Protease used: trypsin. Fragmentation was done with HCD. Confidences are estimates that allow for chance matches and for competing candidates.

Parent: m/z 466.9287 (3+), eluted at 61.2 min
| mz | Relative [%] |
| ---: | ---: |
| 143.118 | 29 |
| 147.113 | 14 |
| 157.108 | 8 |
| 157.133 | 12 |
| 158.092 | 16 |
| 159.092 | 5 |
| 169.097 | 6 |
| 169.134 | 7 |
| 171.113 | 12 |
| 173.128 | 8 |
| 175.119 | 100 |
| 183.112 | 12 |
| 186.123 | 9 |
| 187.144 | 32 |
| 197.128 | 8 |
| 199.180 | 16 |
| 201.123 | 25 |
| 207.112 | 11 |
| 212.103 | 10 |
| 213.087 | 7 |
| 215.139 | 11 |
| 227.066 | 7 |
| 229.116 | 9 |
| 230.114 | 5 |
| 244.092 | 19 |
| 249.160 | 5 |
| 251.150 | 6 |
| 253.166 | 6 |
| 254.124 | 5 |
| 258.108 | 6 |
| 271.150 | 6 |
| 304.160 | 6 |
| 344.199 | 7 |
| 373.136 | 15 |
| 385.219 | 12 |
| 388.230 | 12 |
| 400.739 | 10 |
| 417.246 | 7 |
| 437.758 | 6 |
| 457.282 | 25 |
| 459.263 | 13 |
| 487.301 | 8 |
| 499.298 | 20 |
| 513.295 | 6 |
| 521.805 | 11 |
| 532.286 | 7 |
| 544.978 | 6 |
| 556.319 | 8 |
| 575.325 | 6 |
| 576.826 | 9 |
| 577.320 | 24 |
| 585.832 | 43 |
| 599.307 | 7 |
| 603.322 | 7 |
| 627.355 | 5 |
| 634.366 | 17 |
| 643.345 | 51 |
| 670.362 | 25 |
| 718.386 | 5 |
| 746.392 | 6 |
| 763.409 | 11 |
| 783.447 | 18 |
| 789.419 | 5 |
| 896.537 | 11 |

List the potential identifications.
#1 IDQELINRIER (confident, 99%)

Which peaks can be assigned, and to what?
157.108: y1-H2O
158.092: y1-NH3
175.119: y1
201.123: a2
229.116: b2
230.114: int QE-CO
244.092: int DQ
258.108: int QE
271.150: int NR
304.160: y2
344.199: y5²⁺
373.136: int DQE
400.739: y6²⁺
417.246: y3
457.282: y7²⁺
513.295: y8-NH3²⁺
521.805: y8²⁺
556.319: y4-NH3
576.826: y9-H2O²⁺
577.320: y9-NH3²⁺
585.832: y9²⁺
599.307: b5
643.345: y10²⁺
670.362: y5-NH3
783.447: y6-NH3
896.537: y7-NH3